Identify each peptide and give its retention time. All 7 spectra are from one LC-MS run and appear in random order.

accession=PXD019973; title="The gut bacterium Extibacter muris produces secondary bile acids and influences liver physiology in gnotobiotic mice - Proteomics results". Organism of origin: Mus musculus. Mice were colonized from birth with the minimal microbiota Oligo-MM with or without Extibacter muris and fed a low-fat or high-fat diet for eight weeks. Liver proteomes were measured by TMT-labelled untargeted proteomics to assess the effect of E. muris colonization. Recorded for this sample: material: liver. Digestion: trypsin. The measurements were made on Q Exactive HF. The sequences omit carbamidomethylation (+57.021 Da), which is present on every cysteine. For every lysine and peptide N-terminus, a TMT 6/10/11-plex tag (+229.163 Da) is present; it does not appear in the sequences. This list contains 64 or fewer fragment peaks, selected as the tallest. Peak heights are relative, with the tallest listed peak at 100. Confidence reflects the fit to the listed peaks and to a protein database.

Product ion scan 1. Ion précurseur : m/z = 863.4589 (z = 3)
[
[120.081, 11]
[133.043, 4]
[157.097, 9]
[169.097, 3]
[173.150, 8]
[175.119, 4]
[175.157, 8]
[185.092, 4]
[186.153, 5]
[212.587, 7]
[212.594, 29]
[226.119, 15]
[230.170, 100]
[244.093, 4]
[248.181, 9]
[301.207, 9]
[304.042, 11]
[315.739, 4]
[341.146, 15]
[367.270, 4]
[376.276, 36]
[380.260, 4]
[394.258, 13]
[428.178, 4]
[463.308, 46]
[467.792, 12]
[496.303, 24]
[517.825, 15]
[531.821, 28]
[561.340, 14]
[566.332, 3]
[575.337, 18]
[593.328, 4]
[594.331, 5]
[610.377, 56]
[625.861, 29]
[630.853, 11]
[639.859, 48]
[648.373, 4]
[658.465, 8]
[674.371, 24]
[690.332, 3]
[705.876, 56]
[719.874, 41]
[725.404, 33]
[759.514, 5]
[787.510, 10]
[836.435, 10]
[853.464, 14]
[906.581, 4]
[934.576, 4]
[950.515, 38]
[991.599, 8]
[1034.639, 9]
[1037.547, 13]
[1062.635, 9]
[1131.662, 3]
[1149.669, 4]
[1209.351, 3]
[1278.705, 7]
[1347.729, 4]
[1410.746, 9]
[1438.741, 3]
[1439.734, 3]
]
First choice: AKEFGASECISPQDFSK
Estimated confidence: 99%
Assignments:
ion	m/z
imm(F)	120.081
imm(C(cam))	133.043
SP-CO internal	157.097
SP internal	185.092
PQ internal	226.119
whole tag	230.170
QD internal	244.093
b1	301.207
PQD internal	341.146
y1	376.276
b3^2+	394.258
SPQD internal	428.178
y2	463.308
b4^2+	467.792
b5^2+	496.303
b6^2+	531.821
b7-H2O^2+	566.332
b7^2+	575.337
y3	610.377
b8-H2O^2+	630.853
b8^2+	639.859
b2	658.465
b9^2+	719.874
y4	725.404
a3	759.514
b3	787.510
y5-NH3	836.435
y5	853.464
a4	906.581
b4	934.576
y6	950.515
b5	991.599
a6	1034.639
y7	1037.547
b6	1062.635
b7-H2O	1131.662
b7	1149.669
b8	1278.705
a9	1410.746
b9	1438.741
b9 iso1	1439.734
Recorded at 70.4 min

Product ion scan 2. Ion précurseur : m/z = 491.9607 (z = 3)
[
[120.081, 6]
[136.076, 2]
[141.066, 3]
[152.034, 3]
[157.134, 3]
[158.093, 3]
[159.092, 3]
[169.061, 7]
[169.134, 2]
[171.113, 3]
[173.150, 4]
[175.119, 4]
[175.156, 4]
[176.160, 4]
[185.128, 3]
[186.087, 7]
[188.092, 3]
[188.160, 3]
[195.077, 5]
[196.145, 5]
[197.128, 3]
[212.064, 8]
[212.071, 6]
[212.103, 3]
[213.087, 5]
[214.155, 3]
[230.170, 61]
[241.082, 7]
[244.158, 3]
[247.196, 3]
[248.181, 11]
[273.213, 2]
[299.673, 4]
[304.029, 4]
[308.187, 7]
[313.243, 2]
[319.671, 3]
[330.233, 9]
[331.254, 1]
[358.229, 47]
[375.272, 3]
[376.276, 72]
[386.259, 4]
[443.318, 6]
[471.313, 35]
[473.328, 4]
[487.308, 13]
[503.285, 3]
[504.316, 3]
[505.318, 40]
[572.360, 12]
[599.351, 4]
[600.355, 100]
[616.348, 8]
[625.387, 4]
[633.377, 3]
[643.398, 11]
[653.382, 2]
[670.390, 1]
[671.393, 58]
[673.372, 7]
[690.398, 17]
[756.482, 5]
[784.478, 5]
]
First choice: QLEALGQEK
Estimated confidence: 99%
Assignments:
ion	m/z
AL-CO internal	157.134
GQ-CO internal	158.093
LG internal	171.113
AL internal	185.128
GQ internal	186.087
whole tag	230.170
y2-H2O^2+	244.158
y3-H2O^2+	308.187
a1	330.233
b1	358.229
y1	376.276
a2	443.318
b2	471.313
y2-H2O	487.308
y2	505.318
a3	572.360
b3	600.355
y3-NH3	616.348
y3	633.377
a4	643.398
b4-H2O	653.382
b4	671.393
y4-NH3	673.372
y4	690.398
a5	756.482
b5	784.478
Recorded at 57.5 min

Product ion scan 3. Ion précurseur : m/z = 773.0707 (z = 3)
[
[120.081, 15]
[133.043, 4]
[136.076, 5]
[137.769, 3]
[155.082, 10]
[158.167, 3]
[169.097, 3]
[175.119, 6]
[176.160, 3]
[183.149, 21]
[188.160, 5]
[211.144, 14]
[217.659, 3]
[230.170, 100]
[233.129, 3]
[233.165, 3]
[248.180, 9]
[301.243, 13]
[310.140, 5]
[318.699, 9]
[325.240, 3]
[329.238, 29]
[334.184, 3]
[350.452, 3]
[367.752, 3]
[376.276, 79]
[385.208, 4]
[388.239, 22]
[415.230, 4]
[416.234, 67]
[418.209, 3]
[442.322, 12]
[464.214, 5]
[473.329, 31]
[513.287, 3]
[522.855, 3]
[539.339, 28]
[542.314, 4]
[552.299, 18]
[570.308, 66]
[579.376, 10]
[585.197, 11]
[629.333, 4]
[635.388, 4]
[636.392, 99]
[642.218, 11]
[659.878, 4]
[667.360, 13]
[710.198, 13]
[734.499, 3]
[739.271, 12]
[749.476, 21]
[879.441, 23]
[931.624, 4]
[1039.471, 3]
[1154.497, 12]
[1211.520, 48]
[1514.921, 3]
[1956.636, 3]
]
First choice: GEPGPPDCDGPLFLPYK
Estimated confidence: 99%
Assignments:
ion	m/z
imm(F)	120.081
imm(C(cam))	133.043
imm(Y)	136.076
PG internal	155.082
PL-CO internal	183.149
PL internal	211.144
whole tag	230.170
PPD internal	310.140
y3^2+	318.699
y1	376.276
a2	388.239
b2	416.234
PGPPD internal	464.214
b3	513.287
y2	539.339
a4	542.314
b4-H2O	552.299
b4	570.308
PPDCD internal	585.197
y3	636.392
PPDCDG internal	642.218
b5	667.360
y4	749.476
b7	879.441
b8	1039.471
b9	1154.497
b10	1211.520
Recorded at 88.8 min

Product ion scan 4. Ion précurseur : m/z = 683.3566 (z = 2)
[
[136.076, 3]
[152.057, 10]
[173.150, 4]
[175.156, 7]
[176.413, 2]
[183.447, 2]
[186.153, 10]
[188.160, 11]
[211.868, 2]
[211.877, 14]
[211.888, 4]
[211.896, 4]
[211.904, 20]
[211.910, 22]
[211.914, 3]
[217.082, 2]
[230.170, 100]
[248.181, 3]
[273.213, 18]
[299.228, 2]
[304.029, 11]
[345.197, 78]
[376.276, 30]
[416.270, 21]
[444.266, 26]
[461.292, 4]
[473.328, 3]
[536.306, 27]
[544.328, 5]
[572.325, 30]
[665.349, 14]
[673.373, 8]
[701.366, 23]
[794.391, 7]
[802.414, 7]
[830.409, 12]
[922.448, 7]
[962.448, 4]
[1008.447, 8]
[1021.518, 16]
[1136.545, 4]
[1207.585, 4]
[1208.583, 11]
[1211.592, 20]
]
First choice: DVQEECK
Estimated confidence: 99%
Assignments:
ion	m/z
whole tag	230.170
b1	345.197
y1	376.276
a2	416.270
b2	444.266
y2	536.306
a3	544.328
b3	572.325
y3	665.349
a4	673.373
b4	701.366
y4	794.391
a5	802.414
b5	830.409
y5	922.448
y6	1021.518
Recorded at 35.2 min

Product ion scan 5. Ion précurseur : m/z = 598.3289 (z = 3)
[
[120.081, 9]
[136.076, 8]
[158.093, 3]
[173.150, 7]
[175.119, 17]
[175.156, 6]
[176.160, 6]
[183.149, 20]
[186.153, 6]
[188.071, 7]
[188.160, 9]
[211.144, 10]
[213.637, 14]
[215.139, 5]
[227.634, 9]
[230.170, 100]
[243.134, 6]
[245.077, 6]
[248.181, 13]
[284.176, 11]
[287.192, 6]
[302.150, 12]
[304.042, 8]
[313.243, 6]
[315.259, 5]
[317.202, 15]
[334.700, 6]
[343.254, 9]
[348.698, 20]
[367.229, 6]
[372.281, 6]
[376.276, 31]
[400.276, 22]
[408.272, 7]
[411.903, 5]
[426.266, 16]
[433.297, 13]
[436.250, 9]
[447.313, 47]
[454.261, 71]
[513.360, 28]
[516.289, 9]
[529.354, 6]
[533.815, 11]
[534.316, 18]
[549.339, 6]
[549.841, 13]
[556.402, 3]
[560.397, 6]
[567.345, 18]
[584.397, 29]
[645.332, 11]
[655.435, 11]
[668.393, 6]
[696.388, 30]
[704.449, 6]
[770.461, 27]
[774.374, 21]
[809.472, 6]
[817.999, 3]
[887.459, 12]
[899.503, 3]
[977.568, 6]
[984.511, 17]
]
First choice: SHLELPLEENLNR
Estimated confidence: 99%
Assignments:
ion	m/z
y1-NH3	158.093
y1	175.119
b2^2+	227.634
whole tag	230.170
b3^2+	284.176
b1	317.202
b4^2+	348.698
a2	426.266
b2-H2O	436.250
b2	454.261
y4	516.289
b3-H2O	549.339
b3	567.345
y5	645.332
a4	668.393
b4	696.388
y6	774.374
b5	809.472
y7	887.459
y8	984.511
Recorded at 67.2 min

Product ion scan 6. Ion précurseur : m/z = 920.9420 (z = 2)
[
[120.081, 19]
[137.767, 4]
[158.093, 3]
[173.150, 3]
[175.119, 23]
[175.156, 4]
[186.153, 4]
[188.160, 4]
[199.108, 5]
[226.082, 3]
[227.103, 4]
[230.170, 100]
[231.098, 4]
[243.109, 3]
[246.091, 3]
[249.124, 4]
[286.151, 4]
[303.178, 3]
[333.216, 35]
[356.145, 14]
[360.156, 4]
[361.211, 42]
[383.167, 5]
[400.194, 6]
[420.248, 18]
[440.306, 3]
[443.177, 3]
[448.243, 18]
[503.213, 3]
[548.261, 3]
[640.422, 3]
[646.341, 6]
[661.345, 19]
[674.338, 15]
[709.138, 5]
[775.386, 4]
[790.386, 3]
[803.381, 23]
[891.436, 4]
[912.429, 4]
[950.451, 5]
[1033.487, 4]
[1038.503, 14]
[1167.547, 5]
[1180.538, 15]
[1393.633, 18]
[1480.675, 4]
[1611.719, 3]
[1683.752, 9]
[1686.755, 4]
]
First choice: MSPEEFTEIMNQR
Estimated confidence: 99%
Assignments:
ion	m/z
imm(F)	120.081
y1-NH3	158.093
y1	175.119
PE-CO internal	199.108
PE internal	227.103
whole tag	230.170
TE internal	231.098
NQ internal	243.109
MN internal	246.091
FT internal	249.124
y2-NH3	286.151
y2	303.178
a1	333.216
PEE internal	356.145
b1	361.211
y3-NH3	400.194
a2	420.248
SPEE internal	443.177
b2	448.243
PEEF internal	503.213
y4	548.261
a4	646.341
y5	661.345
b4	674.338
a5	775.386
y6	790.386
b5	803.381
y7	891.436
p-NH3^2+	912.429
b6	950.451
b7-H2O	1033.487
y8	1038.503
y9	1167.547
b8	1180.538
y11	1393.633
y12	1480.675
Recorded at 87.7 min

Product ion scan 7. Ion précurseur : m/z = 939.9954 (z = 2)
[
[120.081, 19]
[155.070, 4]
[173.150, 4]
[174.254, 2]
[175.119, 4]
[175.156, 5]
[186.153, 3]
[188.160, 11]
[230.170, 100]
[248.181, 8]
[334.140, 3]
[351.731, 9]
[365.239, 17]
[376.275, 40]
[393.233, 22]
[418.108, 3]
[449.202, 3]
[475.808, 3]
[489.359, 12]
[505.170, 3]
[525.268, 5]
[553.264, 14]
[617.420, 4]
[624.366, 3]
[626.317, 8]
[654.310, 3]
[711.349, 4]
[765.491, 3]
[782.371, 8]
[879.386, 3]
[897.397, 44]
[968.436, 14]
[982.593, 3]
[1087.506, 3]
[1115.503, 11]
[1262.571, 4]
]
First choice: YCTQDAFFQIK
Estimated confidence: 99%
Assignments:
ion	m/z
imm(F)	120.081
whole tag	230.170
DAF internal	334.140
a1	365.239
y1	376.275
b1	393.233
y2	489.359
CTQD internal	505.170
a2	525.268
b2	553.264
y3	617.420
a3	626.317
b3	654.310
b4	782.371
b5-H2O	879.386
b5	897.397
b6	968.436
y6	982.593
a7	1087.506
b7	1115.503
b8	1262.571
Recorded at 83.7 min